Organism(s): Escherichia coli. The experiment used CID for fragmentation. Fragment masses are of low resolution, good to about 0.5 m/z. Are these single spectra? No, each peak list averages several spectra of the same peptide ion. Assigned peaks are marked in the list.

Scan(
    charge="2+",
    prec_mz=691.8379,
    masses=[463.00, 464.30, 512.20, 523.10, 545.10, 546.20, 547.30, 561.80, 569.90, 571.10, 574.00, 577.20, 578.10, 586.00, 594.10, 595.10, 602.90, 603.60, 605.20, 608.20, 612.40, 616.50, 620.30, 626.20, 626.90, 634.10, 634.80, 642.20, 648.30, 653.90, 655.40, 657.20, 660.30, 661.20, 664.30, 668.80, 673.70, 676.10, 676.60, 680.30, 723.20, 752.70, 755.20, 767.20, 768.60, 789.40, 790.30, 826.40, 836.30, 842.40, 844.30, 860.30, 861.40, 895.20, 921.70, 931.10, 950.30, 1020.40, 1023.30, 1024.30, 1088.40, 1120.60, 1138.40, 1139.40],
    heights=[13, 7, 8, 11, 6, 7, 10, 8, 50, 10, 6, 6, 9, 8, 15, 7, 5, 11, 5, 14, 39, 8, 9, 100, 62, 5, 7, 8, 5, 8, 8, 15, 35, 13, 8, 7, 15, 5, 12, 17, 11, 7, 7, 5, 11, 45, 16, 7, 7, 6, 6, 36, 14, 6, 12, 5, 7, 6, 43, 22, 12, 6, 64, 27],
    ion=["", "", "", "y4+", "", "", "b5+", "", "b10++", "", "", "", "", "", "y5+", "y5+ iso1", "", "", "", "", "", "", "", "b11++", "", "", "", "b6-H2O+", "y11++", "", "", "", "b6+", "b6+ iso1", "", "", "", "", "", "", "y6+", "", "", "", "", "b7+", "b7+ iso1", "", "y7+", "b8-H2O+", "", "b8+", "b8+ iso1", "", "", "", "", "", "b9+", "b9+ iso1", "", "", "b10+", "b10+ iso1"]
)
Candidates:
  SSKEDLEAYDIL (high)
Chemical formula: C60H95N13O24
Matched intensity: 55%
Source protein: Flavodoxin 1 (fldA, P61949)
Residues: 39-50